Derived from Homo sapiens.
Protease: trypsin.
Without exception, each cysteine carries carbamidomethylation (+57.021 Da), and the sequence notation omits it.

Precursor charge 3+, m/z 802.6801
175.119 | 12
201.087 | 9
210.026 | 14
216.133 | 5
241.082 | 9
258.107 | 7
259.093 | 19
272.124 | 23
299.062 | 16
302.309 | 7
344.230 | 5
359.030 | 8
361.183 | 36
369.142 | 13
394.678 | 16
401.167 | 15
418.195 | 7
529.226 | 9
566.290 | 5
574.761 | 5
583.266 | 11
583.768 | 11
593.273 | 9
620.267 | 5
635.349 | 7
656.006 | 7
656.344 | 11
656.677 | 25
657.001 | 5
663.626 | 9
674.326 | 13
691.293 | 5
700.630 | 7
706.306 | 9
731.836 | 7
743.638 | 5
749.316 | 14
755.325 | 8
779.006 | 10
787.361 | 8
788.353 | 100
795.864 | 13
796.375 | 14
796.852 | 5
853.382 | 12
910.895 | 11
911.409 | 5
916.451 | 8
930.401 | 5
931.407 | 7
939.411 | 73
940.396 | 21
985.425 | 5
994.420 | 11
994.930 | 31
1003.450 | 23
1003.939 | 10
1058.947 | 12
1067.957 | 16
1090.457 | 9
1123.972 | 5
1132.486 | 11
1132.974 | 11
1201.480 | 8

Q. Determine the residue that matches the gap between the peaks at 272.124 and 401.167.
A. Taking the difference yields 129.043, in agreement with glutamate (E), residue mass 129.043.

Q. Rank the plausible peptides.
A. AAEEQGDDQDSEKSKPAGSDGER
Posterior probability: 99%

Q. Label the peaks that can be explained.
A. y8 = 788.353, y18^2 = 939.411, y3 = 361.183, y19-17^2 = 994.930, b3 = 272.124, y19^2 = 1003.450, int(EE) = 259.093, y8^2 = 394.678, y20^2 = 1067.957, b4 = 401.167, y13^2 = 674.326, y15^2 = 795.864, y1 = 175.119, y16^2 = 853.382, y20-18^2 = 1058.947, y21^2 = 1132.486, y17^2 = 910.895, y19-18^2 = 994.420, y22^3 = 779.006, b5 = 529.226, int(AE) = 201.087, int(EE-18) = 241.082, y9 = 916.451, y21^3 = 755.325, y15-17^2 = 787.361, y14^2 = 731.836, int(EQ) = 258.107, y18-18^2 = 930.401, int(KS) = 216.133, int(KSK) = 344.230, y7 = 691.293, y11^2 = 566.290, y21-17^2 = 1123.972, y6 = 620.267